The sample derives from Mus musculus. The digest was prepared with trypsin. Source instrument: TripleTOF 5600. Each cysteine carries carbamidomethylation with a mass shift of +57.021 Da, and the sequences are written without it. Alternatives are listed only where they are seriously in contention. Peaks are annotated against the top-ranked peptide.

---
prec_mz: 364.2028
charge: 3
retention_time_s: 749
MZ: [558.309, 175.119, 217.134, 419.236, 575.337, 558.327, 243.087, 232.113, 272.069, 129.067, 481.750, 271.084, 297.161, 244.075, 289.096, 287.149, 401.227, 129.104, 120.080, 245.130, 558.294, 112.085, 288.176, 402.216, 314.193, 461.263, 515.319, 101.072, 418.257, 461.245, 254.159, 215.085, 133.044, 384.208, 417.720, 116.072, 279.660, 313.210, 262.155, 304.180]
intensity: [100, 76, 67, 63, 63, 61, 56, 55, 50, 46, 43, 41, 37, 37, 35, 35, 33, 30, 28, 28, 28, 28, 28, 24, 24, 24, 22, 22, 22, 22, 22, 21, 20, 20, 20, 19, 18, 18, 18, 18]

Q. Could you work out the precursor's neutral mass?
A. Applying (m/z − 1.00728) × 3 yields 1089.587 Da.

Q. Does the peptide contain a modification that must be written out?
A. No reportable modification.

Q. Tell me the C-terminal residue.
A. R = arginine.

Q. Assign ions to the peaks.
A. 101.072 [Imm-Q]; 112.085 [Imm-R-NH3]; 120.080 [b2-H2O++]; 133.044 [Imm-C(cam)]; 175.119 [y1]; 279.660 [y4-NH3++]; 288.176 [y4++]; 313.210 [y2-H2O]; 314.193 [y2-NH3]; 401.227 [int(PFR)]; 417.720 [y6++]; 461.263 [y3-NH3]; 481.750 [y7++]; 558.309 [y4-NH3]; 575.337 [y4]

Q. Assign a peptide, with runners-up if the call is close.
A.
#1 KQCVPFRR - 0.99

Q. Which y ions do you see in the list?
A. y1, y4, y6 and y7.